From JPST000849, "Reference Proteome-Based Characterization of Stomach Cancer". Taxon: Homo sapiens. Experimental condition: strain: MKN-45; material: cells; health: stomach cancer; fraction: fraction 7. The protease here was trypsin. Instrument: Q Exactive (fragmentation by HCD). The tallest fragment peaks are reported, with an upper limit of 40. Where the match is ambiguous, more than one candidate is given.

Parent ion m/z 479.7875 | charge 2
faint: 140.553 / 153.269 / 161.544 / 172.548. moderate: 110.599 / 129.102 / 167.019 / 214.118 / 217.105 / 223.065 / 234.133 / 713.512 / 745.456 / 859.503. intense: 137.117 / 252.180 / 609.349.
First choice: VNK[Label:13C(6)15N(2)]PPYPK[Label:13C(6)15N(2)]
Match probability: 0.99
PTMs: a heavy SILAC label on K3 and a heavy SILAC label on K8 | Elemental formula: C33[13C]12H71N7[15N]4O11 | Precursor mass error: -1.5 ppm | Explained intensity: 65% | Order taken from the database: P4-Y6, P7-K8
Fragment matches: y(5) 609.349, y(1)-H2O 137.117, y(2) 252.180, y(6) 745.456, y(7) 859.503, b(2) 214.118